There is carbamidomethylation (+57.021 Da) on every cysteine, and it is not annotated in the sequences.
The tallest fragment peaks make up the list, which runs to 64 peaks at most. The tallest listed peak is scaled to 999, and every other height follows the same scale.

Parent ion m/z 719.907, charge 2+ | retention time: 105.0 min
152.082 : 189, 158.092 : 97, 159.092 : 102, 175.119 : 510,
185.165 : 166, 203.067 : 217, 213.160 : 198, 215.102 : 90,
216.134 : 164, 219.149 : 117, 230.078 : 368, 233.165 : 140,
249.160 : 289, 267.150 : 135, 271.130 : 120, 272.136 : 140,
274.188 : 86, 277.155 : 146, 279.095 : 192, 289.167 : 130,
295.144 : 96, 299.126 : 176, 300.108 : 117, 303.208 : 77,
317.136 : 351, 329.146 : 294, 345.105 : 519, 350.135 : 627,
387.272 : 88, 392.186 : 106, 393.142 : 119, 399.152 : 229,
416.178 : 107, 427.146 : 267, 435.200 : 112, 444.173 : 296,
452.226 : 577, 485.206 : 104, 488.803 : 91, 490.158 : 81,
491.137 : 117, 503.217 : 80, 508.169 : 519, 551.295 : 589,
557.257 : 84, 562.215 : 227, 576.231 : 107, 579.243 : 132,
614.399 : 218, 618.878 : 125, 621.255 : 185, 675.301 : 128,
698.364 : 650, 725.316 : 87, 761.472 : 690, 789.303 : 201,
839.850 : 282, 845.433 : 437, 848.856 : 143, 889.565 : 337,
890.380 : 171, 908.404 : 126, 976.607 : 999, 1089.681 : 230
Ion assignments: y1 +R 175.12 | y2 +V 274.19 | y3 +L 387.27 | y5 +NI 614.40 | y6 +F 761.47 | y7 +K 889.57 | y8^2+ +S 488.80 | y9 +L 1089.68 | y10^2+ +F 618.88 | b2 +SD 203.07 | b3 +F 350.14 | y1-NH3 158.09
Shortlist: {"SDFLSKFNILVR": 0.99}
Calculated mass: 1437.7980 Da; Cleavages seen: 9 of 11; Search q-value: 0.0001; Measured neutral mass: 1437.799 Da

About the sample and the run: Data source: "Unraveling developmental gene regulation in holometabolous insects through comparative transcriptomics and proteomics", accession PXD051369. The sample was obtained from Bombyx mori. Recorded for this sample: material: whole animal; time: egg, freshly laid (white); stage: egg. The sample was digested using trypsin. Run on Orbitrap Exploris 480, fragmented with HCD.